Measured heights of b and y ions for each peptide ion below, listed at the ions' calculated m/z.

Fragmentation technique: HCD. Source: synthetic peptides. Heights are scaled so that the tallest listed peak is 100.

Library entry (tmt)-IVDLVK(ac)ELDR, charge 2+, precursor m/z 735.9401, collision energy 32
175.119	100	y(1)+
290.146	4	y(2)+
343.254	58	b(1)+
403.230	20	y(3)+
442.323	21	b(2)+
470.307	8	b(6)++
532.273	4	y(4)+
534.829	3	b(7)++
557.350	64	b(3)+
670.434	15	b(4)+
702.378	5	y(5)+
769.502	20	b(5)+
801.446	5	y(6)+
914.531	24	y(7)+
939.608	8	b(6)+
1029.557	8	y(8)+
1068.650	9	b(7)+
1128.626	18	y(9)+
1296.761	12	b(9)+

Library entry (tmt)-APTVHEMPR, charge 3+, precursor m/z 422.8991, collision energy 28
175.119	22	y(1)+
272.172	10	y(2)+
301.207	16	b(1)+
335.160	100	y(5)++
368.221	30	b(5)++
384.695	6	y(6)++
403.212	39	y(3)+
432.742	37	b(6)++
483.745	7	y(8)++
498.263	5	b(7)++
499.308	46	b(3)+
532.255	86	y(4)+
598.376	77	b(4)+
669.314	40	y(5)+

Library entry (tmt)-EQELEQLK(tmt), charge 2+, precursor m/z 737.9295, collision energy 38
359.213	81	b(1)+
376.276	100	y(1)+
487.271	48	b(2)+
489.360	49	y(2)+
616.314	94	b(3)+
617.418	48	y(3)+
729.398	73	b(4)+
746.461	36	y(4)+
858.441	64	b(5)+
859.545	20	y(5)+
986.499	50	b(6)+
988.588	12	y(6)+
1099.583	21	b(7)+
1116.646	13	y(7)+

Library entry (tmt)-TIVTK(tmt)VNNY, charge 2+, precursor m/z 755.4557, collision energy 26
296.124	3	y(2)+
331.218	32	b(1)+
410.167	3	y(3)+
444.302	34	b(2)+
501.342	34	b(5)++
543.370	33	b(3)+
550.876	52	b(6)++
607.897	56	b(7)++
644.418	12	b(4)+
664.919	100	b(8)++
866.493	16	y(5)+
967.541	44	y(6)+
1001.676	7	b(5)+
1066.609	40	y(7)+
1100.744	9	b(6)+
1179.693	36	y(8)+

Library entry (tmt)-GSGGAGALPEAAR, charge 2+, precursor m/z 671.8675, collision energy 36
175.119	47	y(1)+
246.156	4	y(2)+
287.192	13	b(1)+
317.193	43	y(3)+
374.224	10	b(2)+
431.245	5	b(3)+
446.236	1	y(4)+
488.267	9	b(4)+
543.289	26	y(5)+
559.304	11	b(5)+
616.325	21	b(6)+
656.373	8	y(6)+
687.362	88	b(7)+
727.410	4	y(7)+
784.431	12	y(8)+
800.446	100	b(8)+
855.468	5	y(9)+
912.490	7	y(10)+
969.511	14	y(11)+
1026.542	24	b(10)+
1056.543	12	y(12)+
1097.579	10	b(11)+
1168.616	16	b(12)+

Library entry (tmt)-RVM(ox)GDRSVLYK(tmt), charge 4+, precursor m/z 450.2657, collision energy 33
193.639	7	b(1)++
270.173	11	y(2)++
320.846	16	b(6)+++
326.715	1	y(3)++
349.857	7	b(7)+++
376.276	75	y(1)+
382.880	3	b(8)+++
402.715	7	b(5)++
420.575	3	b(9)+++
474.929	3	b(10)+++
497.816	10	y(6)++
539.339	100	y(2)+
555.329	3	y(7)++
583.840	14	y(8)++
652.423	20	y(3)+
657.358	3	y(9)++
751.492	6	y(4)+
838.524	4	y(5)+

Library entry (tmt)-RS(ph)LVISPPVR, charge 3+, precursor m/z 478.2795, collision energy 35
175.119	73	y(1)+
193.639	33	b(1)++
234.650	25	y(4)++
274.187	2	y(2)+
277.138	91	b(2)++
278.166	3	y(5)++
333.681	19	b(3)++
371.240	31	y(3)+
383.215	56	b(4)++
386.271	11	b(1)+
439.757	21	b(5)++
468.293	88	y(4)+
483.273	17	b(6)++
531.799	4	b(7)++
555.325	100	y(5)+
629.860	3	b(9)++
668.409	91	y(6)+
765.422	3	b(4)+
767.477	25	y(7)+
880.561	20	y(8)+

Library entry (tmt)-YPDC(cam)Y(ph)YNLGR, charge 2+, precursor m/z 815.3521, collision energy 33
175.119	20	y(1)+
232.140	13	y(2)+
393.234	100	b(1)+
459.267	5	y(4)+
605.313	37	b(3)+
619.239	14	y(9)++
622.331	4	y(5)+
765.344	6	b(4)+
1008.374	13	b(5)+
1025.391	30	y(7)+
1140.418	6	y(8)+
1171.437	6	b(6)+
1237.471	67	y(9)+
1285.480	9	b(7)+
1398.564	4	b(8)+

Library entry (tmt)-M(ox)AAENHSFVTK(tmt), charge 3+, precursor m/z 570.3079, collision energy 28
376.276	29	y(1)+
377.206	1	b(1)+
448.243	7	b(2)+
450.216	51	b(6)++
474.279	12	y(6)++
477.323	100	y(2)+
493.732	83	b(7)++
519.280	3	b(3)+
531.301	9	y(7)++
567.266	28	b(8)++
576.392	84	y(3)+
616.800	22	b(9)++
648.322	16	b(4)+
723.460	75	y(4)+
762.365	37	b(5)+
810.492	46	y(5)+
899.424	2	b(6)+

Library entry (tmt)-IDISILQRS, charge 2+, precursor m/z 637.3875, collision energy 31
106.050	1	y(1)+
262.151	6	y(2)+
343.254	28	b(1)+
390.210	5	y(3)+
458.281	91	b(2)+
503.294	8	y(4)+
571.365	27	b(3)+
584.866	69	b(8)++
616.378	10	y(5)+
658.397	47	b(4)+
703.410	24	y(6)+
771.481	77	b(5)+
816.494	100	y(7)+
884.565	51	b(6)+
931.521	63	y(8)+
1012.624	17	b(7)+

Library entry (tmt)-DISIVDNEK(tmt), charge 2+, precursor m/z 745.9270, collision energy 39
345.197	100	b(1)+
376.276	51	y(1)+
458.281	53	b(2)+
505.318	17	y(2)+
545.313	59	b(3)+
619.361	61	y(3)+
658.397	42	b(4)+
734.388	27	y(4)+
757.466	20	b(5)+
833.457	32	y(5)+
872.493	43	b(6)+
946.541	9	y(6)+
986.536	8	b(7)+
1033.573	24	y(7)+
1115.578	13	b(8)+
1146.657	12	y(8)+